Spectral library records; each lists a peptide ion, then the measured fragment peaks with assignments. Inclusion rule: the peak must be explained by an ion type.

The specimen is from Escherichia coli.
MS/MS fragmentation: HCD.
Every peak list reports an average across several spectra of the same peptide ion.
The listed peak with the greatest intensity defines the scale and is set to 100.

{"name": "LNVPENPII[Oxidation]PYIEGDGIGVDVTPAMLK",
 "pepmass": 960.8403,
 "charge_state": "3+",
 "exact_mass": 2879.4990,
 "mz_values": [211.145, 227.103, 228.135, 233.129, 243.135, 260.197, 261.124, 325.188, 327.204, 374.209, 391.239, 503.251, 551.283, 559.329, 650.315, 660.377, 667.341, 675.301, 759.445, 860.455, 874.472, 877.481, 937.984, 973.539, 1030.562, 1143.640, 1200.665, 1372.719, 1501.758],
 "intensity_values": [10, 8, 47, 20, 7, 11, 39, 7, 14, 20, 9, 23, 22, 65, 7, 23, 19, 20, 17, 14, 46, 15, 18, 36, 100, 8, 12, 16, 9],
 "annotation": ["int PI", "int PE", "b2", "int PY-CO", "int IE", "y2", "int PY", "int NPI", "b3", "y3-NH3", "y3", "int PYIE", "int PENPI", "y5", "b6-NH3", "y6", "b6", "int PYIEGD", "y7", "b8-NH3", "y8", "b8", "y18^2", "y9", "y10", "y11", "y12", "y14", "y15"]}
Match probability: 99%

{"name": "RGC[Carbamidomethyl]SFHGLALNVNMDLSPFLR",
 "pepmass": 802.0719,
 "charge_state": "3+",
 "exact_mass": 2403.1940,
 "mz_values": [175.119, 201.124, 242.150, 288.203, 360.156, 373.159, 401.674, 458.218, 493.736, 532.317, 607.295, 608.267, 732.437, 745.319, 847.464, 978.510, 1092.541, 1305.655],
 "intensity_values": [46, 48, 27, 37, 40, 32, 83, 31, 100, 35, 51, 30, 70, 47, 54, 35, 62, 46],
 "annotation": ["y1", "int LS", "int GLA", "y2", "int MDL", "b6^2", "b7^2", "b8^2", "b9^2", "y4", "b11^2", "b5", "y6", "b6", "y7", "y8", "y9", "y11"]}
Match probability: 99%

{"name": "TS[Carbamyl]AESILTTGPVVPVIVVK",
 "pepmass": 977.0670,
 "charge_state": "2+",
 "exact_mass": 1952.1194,
 "mz_values": [129.102, 147.113, 201.087, 201.123, 214.082, 229.154, 246.182, 270.108, 285.119, 288.119, 303.130, 310.212, 345.250, 432.172, 458.334, 501.193, 519.204, 614.277, 632.288, 654.454, 745.373, 753.523, 949.643, 1006.664, 1107.709, 1208.759, 1321.843],
 "intensity_values": [17, 17, 9, 8, 10, 13, 12, 9, 34, 15, 52, 19, 17, 47, 14, 100, 34, 88, 18, 87, 14, 10, 40, 58, 27, 33, 26],
 "annotation": ["y1-H2O", "y1", "int AE", "int SI", "b2-H2O", "y2-NH3", "y2", "int AES-H2O", "b3-H2O", "int AES", "b3", "int PVI", "y3", "b4", "y4", "b5-H2O", "b5", "b6-H2O", "b6", "y6", "b7", "y7", "y9", "y10", "y11", "y12", "y13"]}
Match probability: 99%

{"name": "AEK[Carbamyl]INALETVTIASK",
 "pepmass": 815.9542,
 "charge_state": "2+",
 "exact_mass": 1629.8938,
 "mz_values": [129.102, 147.113, 173.092, 201.087, 234.145, 305.182, 418.266, 519.313, 618.382, 719.430, 848.474, 961.556, 1032.595, 1146.637, 1259.723],
 "intensity_values": [31, 22, 22, 31, 30, 60, 25, 48, 17, 28, 46, 52, 34, 100, 38],
 "annotation": ["y1-H2O", "y1", "a2", "b2", "y2", "y3", "y4", "y5", "y6", "y7", "y8", "y9", "y10", "y11", "y12"]}
Match probability: 90%
Lower-ranked matches: [Carbamyl]-AEKINALETVTIASK (confidence 10%)